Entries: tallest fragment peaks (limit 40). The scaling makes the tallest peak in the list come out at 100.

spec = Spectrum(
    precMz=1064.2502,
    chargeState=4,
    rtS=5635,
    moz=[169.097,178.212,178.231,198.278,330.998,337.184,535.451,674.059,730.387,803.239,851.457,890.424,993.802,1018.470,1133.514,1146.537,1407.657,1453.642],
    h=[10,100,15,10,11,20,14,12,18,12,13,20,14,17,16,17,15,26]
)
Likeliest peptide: APPAPGPASGGSGEVDELFDVK[+114.0429]NAFYIGSYQQC[+57.0215]INEAQR
Confidence: 0.60
Runners-up: none
Identified fragments: 169.097 -> b2; 337.184 -> b4; 730.387 -> y6; 890.424 -> y7; 1018.470 -> y8; 1133.514 -> b14; 1146.537 -> y9; 1453.642 -> y12

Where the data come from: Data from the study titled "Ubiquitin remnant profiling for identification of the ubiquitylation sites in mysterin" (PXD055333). In terms of species, the sample is from Homo sapiens. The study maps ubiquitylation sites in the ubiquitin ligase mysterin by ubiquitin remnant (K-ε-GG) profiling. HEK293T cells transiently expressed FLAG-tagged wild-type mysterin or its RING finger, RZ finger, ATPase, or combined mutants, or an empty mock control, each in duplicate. Digestion: trypsin. MS instrument: Orbitrap Fusion Lumos | fragmentation: HCD.